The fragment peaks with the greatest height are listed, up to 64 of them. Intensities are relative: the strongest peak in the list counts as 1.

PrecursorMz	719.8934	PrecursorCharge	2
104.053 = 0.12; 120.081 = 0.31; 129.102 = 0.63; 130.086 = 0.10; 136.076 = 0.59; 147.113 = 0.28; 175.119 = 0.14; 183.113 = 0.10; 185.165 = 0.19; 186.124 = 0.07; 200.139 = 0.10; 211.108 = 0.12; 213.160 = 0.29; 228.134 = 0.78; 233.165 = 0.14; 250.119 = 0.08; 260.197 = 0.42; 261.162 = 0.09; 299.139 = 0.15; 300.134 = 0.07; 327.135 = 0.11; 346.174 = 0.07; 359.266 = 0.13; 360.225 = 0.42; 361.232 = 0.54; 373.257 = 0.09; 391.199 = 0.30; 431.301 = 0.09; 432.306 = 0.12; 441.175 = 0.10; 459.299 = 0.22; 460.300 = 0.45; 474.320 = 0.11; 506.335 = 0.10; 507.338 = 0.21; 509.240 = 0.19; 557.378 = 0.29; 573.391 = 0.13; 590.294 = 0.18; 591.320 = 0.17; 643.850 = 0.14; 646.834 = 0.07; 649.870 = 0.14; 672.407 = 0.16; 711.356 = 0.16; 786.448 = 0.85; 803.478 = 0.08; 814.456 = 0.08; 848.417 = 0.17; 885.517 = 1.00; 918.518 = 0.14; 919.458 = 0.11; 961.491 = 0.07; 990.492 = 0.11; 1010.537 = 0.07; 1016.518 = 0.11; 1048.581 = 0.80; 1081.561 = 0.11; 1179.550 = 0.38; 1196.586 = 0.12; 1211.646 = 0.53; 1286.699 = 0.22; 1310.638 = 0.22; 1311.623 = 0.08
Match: LNYYVNDALVVR
Conf.: 99%
Modifications: none; Elemental formula: C66H103N17O19; Protein match: DUF3570 domain-containing protein (Celly_0389, F0RI98); Organism: Cellulophaga lytica; Precursor neutral mass: 1437.772 Da; Order taken from the database: L1-N2, A8-L9
Annotation:
104.053 = 0.12 (n/a); 120.081 = 0.31 (n/a); 129.102 = 0.63 (n/a); 130.086 = 0.10 (n/a); 136.076 = 0.59 (Imm-Y); 147.113 = 0.28 (n/a); 175.119 = 0.14 (y1); 183.113 = 0.10 (n/a); 185.165 = 0.19 (n/a); 186.124 = 0.07 (n/a); 200.139 = 0.10 (a2); 211.108 = 0.12 (b2-NH3); 213.160 = 0.29 (n/a); 228.134 = 0.78 (b2); 233.165 = 0.14 (n/a); 250.119 = 0.08 (n/a); 260.197 = 0.42 (n/a); 261.162 = 0.09 (n/a); 299.139 = 0.15 (n/a); 300.134 = 0.07 (n/a); 327.135 = 0.11 (n/a); 346.174 = 0.07 (n/a); 359.266 = 0.13 (n/a); 360.225 = 0.42 (n/a); 361.232 = 0.54 (n/a); 373.257 = 0.09 (y3); 391.199 = 0.30 (b3); 431.301 = 0.09 (n/a); 432.306 = 0.12 (n/a); 441.175 = 0.10 (NYY internal); 459.299 = 0.22 (n/a); 460.300 = 0.45 (n/a); 474.320 = 0.11 (n/a); 506.335 = 0.10 (n/a); 507.338 = 0.21 (n/a); 509.240 = 0.19 (n/a); 557.378 = 0.29 (y5); 573.391 = 0.13 (n/a); 590.294 = 0.18 (n/a); 591.320 = 0.17 (n/a); 643.850 = 0.14 (n/a); 646.834 = 0.07 (n/a); 649.870 = 0.14 (n/a); 672.407 = 0.16 (y6); 711.356 = 0.16 (n/a); 786.448 = 0.85 (y7); 803.478 = 0.08 (n/a); 814.456 = 0.08 (n/a); 848.417 = 0.17 (n/a); 885.517 = 1.00 (y8); 918.518 = 0.14 (n/a); 919.458 = 0.11 (n/a); 961.491 = 0.07 (n/a); 990.492 = 0.11 (n/a); 1010.537 = 0.07 (n/a); 1016.518 = 0.11 (n/a); 1048.581 = 0.80 (y9); 1081.561 = 0.11 (n/a); 1179.550 = 0.38 (n/a); 1196.586 = 0.12 (n/a); 1211.646 = 0.53 (y10); 1286.699 = 0.22 (n/a); 1310.638 = 0.22 (n/a); 1311.623 = 0.08 (n/a)

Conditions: The study covers Cellulophaga lytica and Pseudosulfitobacter pseudonitzschiae. Cells harvested from RMAR agar plates, lysed in SDS/DTT buffer by sonication, digested using protein aggregation capture on microparticles; nano-LC (nLC1000) Orbitrap Exploris 480 data-dependent MS/MS, label-free quantification with MaxQuant. Sample details: material: cells from agar colonies; medium: RMAR agar (1.2% agar). Protease for the digest: trypsin. Note that the data were acquired on Orbitrap Exploris 480 with HCD fragmentation.